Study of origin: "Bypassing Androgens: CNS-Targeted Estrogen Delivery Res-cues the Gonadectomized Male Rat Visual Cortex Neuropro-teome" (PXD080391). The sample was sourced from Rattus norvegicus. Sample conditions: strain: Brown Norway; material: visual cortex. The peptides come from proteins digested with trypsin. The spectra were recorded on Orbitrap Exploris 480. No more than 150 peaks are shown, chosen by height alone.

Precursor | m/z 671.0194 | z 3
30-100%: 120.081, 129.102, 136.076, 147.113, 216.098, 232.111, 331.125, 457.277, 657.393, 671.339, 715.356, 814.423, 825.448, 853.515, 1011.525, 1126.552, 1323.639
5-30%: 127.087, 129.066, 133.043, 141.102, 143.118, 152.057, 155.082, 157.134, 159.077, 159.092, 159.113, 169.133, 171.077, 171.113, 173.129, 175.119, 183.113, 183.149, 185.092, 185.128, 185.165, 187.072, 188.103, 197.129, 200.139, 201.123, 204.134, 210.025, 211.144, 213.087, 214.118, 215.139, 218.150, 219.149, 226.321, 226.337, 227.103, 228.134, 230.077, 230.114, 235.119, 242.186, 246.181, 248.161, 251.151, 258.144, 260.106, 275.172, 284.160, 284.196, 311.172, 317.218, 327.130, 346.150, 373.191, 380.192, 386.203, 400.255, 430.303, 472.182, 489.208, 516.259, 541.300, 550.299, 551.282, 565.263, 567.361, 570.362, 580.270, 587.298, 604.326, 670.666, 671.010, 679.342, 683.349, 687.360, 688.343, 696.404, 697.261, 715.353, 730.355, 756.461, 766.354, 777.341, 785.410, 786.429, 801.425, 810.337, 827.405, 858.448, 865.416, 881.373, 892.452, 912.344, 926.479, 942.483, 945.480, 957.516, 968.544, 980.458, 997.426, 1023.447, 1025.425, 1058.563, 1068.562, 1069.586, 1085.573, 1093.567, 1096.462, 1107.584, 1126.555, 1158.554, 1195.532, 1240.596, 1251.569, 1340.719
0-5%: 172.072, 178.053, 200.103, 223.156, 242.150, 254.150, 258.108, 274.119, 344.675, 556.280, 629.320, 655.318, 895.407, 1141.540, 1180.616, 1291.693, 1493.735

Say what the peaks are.
120.081 is imm(F); 129.102 is y1-H2O+; 133.043 is a1+; 147.113 is y1+; 230.077 is int GDG; 232.111 is a2+; 254.150 is int GPV; 258.144 is y2-NH3+; 260.106 is b2+; 275.172 is y2+; 327.130 is int GDGP; 344.675 is y5++; 373.191 is b3+; 386.203 is y3-H2O+; 551.282 is y4+; 556.280 is b11++; 655.318 is b6-H2O+; 688.343 is y5+; 730.355 is b7+; 801.425 is y6+; 827.405 is b8+; 926.479 is b9+; 957.516 is y8+; 1085.573 is y9+; 1493.735 is y14-NH3+

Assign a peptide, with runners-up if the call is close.
C[Carbamidomethyl]VLKGDGPVQGVIHFEQK (99%)
Probably co-isolated: RMLDAQVQTDPVSIGPVGK (3+, m/z 671.03): 204.134 is y2+; 400.255 is y4+; 457.277 is y5+; 516.259 is b4+; 570.362 is y6+; 587.298 is b5+; 657.393 is y7+; 715.356 is b6+; 756.461 is y8+; 814.423 is b7+; 853.515 is y9+; 942.483 is b8+; 968.544 is y10+; 1069.586 is y11+; 1158.554 is b10+